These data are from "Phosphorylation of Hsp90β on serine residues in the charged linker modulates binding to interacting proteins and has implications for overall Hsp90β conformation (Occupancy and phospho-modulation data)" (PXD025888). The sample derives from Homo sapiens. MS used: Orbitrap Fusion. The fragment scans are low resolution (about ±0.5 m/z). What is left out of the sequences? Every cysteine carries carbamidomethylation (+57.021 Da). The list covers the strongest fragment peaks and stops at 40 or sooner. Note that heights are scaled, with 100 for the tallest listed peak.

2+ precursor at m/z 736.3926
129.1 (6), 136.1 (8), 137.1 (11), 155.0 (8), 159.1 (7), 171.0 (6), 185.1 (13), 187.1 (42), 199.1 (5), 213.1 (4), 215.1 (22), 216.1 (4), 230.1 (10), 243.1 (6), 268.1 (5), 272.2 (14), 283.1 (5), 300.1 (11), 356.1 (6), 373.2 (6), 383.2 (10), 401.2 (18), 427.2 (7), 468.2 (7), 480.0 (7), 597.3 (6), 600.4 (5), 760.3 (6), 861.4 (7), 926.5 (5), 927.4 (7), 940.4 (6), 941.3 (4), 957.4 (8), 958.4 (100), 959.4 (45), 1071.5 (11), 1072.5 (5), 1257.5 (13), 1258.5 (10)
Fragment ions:
m/z 185.1: y1
m/z 356.1: y3
m/z 427.2: y4
m/z 597.3: y6
m/z 760.3: y7
m/z 861.4: y8
m/z 958.4: y9
m/z 480.0: y9 2+
m/z 1071.5: y10
m/z 1257.5: y12
m/z 215.1: b2
m/z 272.2: b3
m/z 401.2: b4
m/z 940.4: y9-H2O
m/z 383.2: b4-H2O
m/z 187.1: a2
m/z 373.2: a4
m/z 136.1: Y immonium
m/z 941.3: y9-H2O iso1
m/z 959.4: y9 iso1
m/z 1072.5: y10 iso1
m/z 1258.5: y12 iso1
Proposed peptides:
#1 TLGEIPTYGLAGNR(+10.01) (confidence 0.99)
PTMs: a heavy SILAC label on R14
Cleavages seen: 10 of 13
Organism: Homo sapiens
Observed mass: 1470.771 Da